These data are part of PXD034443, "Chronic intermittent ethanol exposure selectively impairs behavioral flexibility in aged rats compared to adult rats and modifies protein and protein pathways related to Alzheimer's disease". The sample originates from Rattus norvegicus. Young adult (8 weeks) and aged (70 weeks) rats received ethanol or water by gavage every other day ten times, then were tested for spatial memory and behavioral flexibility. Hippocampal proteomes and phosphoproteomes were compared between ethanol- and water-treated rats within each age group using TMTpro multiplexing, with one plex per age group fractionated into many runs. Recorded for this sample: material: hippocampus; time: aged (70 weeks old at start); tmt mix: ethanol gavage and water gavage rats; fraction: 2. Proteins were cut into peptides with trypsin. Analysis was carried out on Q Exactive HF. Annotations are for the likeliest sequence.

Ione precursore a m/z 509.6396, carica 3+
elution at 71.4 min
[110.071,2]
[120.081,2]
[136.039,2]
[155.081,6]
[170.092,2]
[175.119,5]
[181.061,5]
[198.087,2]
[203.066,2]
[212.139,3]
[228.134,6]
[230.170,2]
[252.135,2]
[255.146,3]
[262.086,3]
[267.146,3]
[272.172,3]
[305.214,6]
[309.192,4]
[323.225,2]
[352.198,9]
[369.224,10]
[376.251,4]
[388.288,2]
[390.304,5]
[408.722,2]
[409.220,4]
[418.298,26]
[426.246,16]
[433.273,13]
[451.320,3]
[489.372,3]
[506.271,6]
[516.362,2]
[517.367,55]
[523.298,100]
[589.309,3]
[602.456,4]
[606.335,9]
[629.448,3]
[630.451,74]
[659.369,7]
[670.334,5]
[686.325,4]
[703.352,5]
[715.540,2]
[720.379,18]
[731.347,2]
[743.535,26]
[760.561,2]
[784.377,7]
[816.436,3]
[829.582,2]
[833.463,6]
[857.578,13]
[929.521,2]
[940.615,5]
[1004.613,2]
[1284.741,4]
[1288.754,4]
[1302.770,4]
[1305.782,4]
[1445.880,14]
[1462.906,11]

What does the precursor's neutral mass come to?
First m/z − 1.00728, then × 3: 1525.897 Da.

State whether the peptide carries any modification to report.
Yes. What should be reported: a TMTpro tag on the N-terminus and oxidation on M6.

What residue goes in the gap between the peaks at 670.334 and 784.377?
The peaks are 114.043 apart, matching asparagine (N) with residue mass 114.043.

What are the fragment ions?
175.119 → y1 +R
272.172 → y2 +P
369.224 → y3 +P
426.246 → y4 +G
523.298 → y5 +P
670.334 → y6 +M(+15.99)
784.377 → y7 +N
418.298 → b1 +(+304.21)-L
517.367 → b2 +V
630.451 → b3 +L
743.535 → b4 +L
857.578 → b5 +N
1004.613 → b6 +M(+15.99)
255.146 → y2-17
352.198 → y3-17
409.220 → y4-17
506.271 → y5-17
606.335 → y6-64
720.379 → y7-64
833.463 → y8-64
940.615 → b6-64
390.304 → a1
489.372 → a2
602.456 → a3
715.540 → a4
829.582 → a5
155.081 → int. PG
228.134 → int. LN
252.135 → int. PGP
262.086 → int. NM(+15.99)
305.214 → whole tag

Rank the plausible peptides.
(+304.21)-LVLLNM(+15.99)PGPPR [0.99]

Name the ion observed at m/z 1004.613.
m/z 1004.613 is due to b6, that is, the first 6 residues (LVLLNM), charge 1+.

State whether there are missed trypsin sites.
Zero missed sites.

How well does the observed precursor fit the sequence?
Theory gives m/z 509.6398; the error is then -0.4 ppm.

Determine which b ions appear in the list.
b1, b2, b3, b4, b5 and b6.